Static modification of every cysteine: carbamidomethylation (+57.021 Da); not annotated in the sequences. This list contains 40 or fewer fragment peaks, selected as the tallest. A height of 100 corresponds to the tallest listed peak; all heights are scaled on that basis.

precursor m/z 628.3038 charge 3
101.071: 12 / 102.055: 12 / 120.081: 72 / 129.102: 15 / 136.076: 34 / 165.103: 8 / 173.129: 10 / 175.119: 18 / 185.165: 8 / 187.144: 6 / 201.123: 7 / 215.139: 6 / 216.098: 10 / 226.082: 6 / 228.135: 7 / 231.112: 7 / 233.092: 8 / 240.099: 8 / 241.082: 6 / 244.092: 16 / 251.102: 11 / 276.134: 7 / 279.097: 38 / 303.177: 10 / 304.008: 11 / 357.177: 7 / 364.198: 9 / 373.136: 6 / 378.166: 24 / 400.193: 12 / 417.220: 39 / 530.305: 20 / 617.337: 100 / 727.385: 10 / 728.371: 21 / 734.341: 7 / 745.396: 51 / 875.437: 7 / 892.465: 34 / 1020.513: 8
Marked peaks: {"175.119": "y(1) +R", "303.177": "y(2) +Q", "417.220": "y(3) +N", "530.305": "y(4) +I", "617.337": "y(5) +S", "745.396": "y(6) +Q", "892.465": "y(7) +F", "279.097": "b(2) +YD", "378.166": "b(3) +V", "734.341": "b(6) +LNE", "400.193": "y(3)-NH3", "727.385": "y(6)-H2O", "728.371": "y(6)-NH3", "364.198": "y(6)-H2O^2", "875.437": "y(7)-NH3", "251.102": "a(2)", "173.129": "internal-SI-CO", "201.123": "internal-SI", "216.098": "internal-QS", "226.082": "internal-NE-H2O", "228.135": "internal-LN", "244.092": "internal-NE", "276.134": "internal-QF", "357.177": "internal-LNE", "373.136": "internal-NEE", "101.071": "imm(Q)", "102.055": "imm(E)", "120.081": "imm(F)", "136.076": "imm(Y)"}
Hits:
  YDVLNEEQFQSINQR (99%)
Calculated mass: 1881.8857 Da
Precursor error: +2.1 ppm
Cleavages seen: 10 of 14
Organism: Helicobacter cinaedi
Measured neutral mass: 1881.890 Da
Order taken from the database: Y1-D2, L4-E6, E7-Q8

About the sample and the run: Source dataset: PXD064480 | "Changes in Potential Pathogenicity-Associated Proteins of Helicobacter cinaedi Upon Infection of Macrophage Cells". Sample: Helicobacter cinaedi CCUG 18818 = ATCC BAA-847. The sample: strain: ATCC BAA-847. The protease here was trypsin. Spectra from Q Exactive HF.